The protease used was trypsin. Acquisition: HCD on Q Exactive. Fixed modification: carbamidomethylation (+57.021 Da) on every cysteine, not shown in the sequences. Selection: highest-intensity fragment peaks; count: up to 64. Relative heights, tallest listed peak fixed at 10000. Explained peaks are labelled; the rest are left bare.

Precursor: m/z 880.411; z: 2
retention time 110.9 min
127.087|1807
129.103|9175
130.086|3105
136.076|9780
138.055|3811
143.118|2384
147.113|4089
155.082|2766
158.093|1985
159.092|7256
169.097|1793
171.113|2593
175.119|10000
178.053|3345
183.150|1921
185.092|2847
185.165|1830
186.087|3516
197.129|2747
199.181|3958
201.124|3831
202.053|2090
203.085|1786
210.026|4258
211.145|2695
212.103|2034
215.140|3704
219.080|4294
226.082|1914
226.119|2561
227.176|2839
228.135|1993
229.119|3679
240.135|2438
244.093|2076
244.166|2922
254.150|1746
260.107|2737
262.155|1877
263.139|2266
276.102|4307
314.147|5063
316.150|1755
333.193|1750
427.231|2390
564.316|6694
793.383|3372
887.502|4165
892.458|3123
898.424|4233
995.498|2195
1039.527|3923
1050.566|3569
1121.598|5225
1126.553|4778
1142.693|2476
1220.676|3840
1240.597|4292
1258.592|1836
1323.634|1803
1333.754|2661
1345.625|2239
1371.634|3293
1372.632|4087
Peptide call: unknown